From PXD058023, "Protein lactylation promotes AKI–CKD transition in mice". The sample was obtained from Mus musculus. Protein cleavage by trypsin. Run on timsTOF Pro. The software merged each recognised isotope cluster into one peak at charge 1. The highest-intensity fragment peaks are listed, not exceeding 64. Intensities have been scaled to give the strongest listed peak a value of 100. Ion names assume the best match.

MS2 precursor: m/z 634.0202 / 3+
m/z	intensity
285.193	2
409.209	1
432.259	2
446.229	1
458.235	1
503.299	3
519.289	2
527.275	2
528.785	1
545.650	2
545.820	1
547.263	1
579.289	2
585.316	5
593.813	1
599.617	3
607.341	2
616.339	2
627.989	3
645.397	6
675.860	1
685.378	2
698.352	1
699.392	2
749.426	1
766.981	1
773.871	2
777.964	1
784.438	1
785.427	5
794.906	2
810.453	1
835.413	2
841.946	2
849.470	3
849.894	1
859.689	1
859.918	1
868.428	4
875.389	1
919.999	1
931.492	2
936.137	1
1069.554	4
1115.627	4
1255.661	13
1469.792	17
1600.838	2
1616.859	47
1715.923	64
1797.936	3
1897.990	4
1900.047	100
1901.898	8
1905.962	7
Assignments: 432.259 = y4+; 503.299 = y5+; 785.427 = y8+; 1069.554 = y10+; 1255.661 = y12+; 1469.792 = y13+; 1616.859 = y14+; 1715.923 = y15+; 645.397 = b5+; 1115.627 = b9+; 699.392 = b12++; 784.438 = b14++; 458.235 = y9-NH3++; 849.470 = y15-H2O++; 1900.047 = precursor+
ID: ALVFK[hydroxyisobutyryl]SVHFPGQAVGTR
Confidence: 0.90
PTMs: hydroxyisobutyrylation on K5
Molecular formula: C88H138N24O23
Precursor error: +1.1 ppm
Share of listed intensity explained: 76%
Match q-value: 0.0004
Protein match: Glutamine--fructose-6-phosphate aminotransferase [isomerizing] 1 (Gfpt1, P47856)
Position in protein: 186-202
Taxon: Mus musculus
Specificity: one end was not made by the enzyme
Residues whose order the peaks leave open: A1-L2, S6-V7, H8-F9, P10-Q12, G15-R17